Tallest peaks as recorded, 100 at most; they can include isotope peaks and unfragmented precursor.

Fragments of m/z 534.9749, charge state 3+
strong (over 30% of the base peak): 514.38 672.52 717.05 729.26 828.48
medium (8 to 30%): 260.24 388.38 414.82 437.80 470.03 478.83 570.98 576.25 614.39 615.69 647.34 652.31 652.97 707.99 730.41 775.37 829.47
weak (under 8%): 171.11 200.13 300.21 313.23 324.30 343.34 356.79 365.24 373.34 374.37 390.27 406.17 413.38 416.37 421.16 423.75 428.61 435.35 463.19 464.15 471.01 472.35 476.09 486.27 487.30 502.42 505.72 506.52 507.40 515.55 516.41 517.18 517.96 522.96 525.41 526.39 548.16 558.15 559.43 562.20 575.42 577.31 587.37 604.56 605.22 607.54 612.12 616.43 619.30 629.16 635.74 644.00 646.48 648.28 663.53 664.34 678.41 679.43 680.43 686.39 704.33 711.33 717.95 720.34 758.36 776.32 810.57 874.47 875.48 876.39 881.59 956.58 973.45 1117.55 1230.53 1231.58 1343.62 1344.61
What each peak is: 260.24 = y2, 373.34 = y3, 614.39 = y5, 365.24 = y6^2, 828.48 = y7, 414.82 = y7^2, 956.58 = y8, 478.83 = y8^2, 514.38 = y9^2, 570.98 = y10^2, 652.31 = y11^2, 717.05 = y12^2, 171.11 = b2, 300.21 = b3, 463.19 = b4, 576.25 = b5, 647.34 = b6, 775.37 = b7, 388.38 = b7^2, 874.47 = b8, 437.80 = b8^2, 1117.55 = b10, 1230.53 = b11, 615.69 = b11^2, 1343.62 = b12, 672.52 = b12^2, 470.03 = y8-H2O^2, 707.99 = y12-H2O^2, 619.30 = a6, 729.26 = b13^2 or y6, 464.15 = b4 M+1, 577.31 = b5 M+1, 648.28 = b6 M+1, 776.32 = b7 M+1, 829.47 = y7 M+1, 875.48 = b8 M+1, 1231.58 = b11 M+1, 1344.61 = b12 M+1
Leading candidate: GLEYLAQVDQLLIK (confidence 99%)
Modified residues: none | Theoretical neutral mass: 1601.9029 Da | Mass error: +0.0 ppm | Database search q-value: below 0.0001 | Measured neutral mass: 1601.903 Da | Order taken from the database: G1-L2, I13-K14

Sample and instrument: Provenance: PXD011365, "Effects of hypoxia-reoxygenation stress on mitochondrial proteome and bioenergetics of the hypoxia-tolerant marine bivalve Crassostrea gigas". The sample was obtained from Magallana gigas. Peptides were generated by digestion with trypsin. The fragment scans are low resolution (about ±0.5 m/z).